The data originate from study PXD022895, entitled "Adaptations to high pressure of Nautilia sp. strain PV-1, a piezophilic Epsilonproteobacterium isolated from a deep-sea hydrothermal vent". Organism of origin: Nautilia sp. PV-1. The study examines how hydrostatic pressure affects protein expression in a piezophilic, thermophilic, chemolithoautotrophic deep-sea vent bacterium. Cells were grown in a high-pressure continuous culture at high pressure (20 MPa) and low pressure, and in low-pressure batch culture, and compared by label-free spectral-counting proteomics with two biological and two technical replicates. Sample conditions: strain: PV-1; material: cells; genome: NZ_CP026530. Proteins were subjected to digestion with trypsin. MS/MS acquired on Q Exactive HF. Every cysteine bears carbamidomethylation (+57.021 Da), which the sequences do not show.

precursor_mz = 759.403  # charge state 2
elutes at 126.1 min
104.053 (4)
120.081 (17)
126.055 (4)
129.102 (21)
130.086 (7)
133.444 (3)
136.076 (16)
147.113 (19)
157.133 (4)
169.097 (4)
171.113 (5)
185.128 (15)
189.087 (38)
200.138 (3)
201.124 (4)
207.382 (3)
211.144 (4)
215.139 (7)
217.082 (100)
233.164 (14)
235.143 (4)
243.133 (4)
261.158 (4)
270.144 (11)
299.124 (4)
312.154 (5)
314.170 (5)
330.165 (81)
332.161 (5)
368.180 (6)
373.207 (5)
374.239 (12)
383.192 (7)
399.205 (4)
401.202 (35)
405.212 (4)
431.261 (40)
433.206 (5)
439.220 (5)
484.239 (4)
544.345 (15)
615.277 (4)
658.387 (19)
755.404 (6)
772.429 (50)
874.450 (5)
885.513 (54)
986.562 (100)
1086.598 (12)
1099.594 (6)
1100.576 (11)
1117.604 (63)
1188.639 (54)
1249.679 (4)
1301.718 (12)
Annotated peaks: {"147.113": "y1 +K", "374.239": "y4 +GGI", "431.261": "y5 +G", "544.345": "y6 +L", "658.387": "y7 +N", "772.429": "y8 +N", "885.513": "y9 +L", "986.562": "y10 +T", "1117.604": "y11 +M", "1188.639": "y12 +A", "1301.718": "y13 +L", "217.082": "b2 +SE", "330.165": "b3 +L", "401.202": "b4 +A", "129.102": "y1-H2O", "130.086": "y1-NH3", "755.404": "y8-NH3", "1099.594": "y11-H2O", "1100.576": "y11-NH3", "312.154": "b3-H2O", "383.192": "b4-H2O", "615.277": "b6-H2O", "189.087": "a2", "373.207": "a4", "157.133": "int. LA-CO", "171.113": "int. LG", "185.128": "int. LA", "215.139": "int. TL", "243.133": "int. EL", "314.170": "int. ELA", "104.053": "immonium M"}
Hits: {"SELAMTLNNLGGGIK": "firm"}
Calculated mass: 1516.7919 Da
Backbone bonds with an ion: 11 of 14
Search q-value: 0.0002
Protein: Methyl-accepting chemotaxis sensory transducer (NAMH_0537, B9L8J5)
Location: 158-172
Measured neutral mass: 1516.791 Da
Residues whose order the peaks leave open: S1-E2, G12-I14